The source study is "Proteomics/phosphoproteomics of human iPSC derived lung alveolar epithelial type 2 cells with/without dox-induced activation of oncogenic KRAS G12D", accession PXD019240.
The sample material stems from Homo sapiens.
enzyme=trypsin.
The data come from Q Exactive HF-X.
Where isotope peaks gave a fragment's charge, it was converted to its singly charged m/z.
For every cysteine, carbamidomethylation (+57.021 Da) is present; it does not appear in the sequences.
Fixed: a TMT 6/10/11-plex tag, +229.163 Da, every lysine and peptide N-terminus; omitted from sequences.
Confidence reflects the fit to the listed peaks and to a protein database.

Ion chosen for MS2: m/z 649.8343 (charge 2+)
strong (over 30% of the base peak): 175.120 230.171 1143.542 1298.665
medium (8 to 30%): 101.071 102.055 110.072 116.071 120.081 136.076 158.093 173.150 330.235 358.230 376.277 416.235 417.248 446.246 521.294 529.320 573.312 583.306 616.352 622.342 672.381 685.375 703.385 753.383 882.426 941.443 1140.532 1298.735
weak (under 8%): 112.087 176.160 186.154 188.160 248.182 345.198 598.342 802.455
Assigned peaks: [(101.071, "imm. Q"), (102.055, "imm. E"), (112.087, "imm. R-NH3"), (136.076, "imm. Y"), (158.093, "y1-NH3+"), (175.120, "y1+"), (230.171, "cleaved tag"), (330.235, "a1+"), (358.230, "b1+"), (417.248, "y3+"), (521.294, "b2+"), (622.342, "b3+"), (753.383, "b4+"), (882.426, "b5+"), (941.443, "y7+"), (1298.665, "precursor+")]
Best hit: QYTMELER
ID confidence: 99%
Calculated mass: 1297.6539 Da | Share of listed intensity explained: 58% | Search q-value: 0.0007 | Protein: UDP-N-acetylglucosamine--peptide N-acetylglucosaminyltransferase 110 kDa subunit (OGT, O15294) | Stretches of unproven order: L6-E7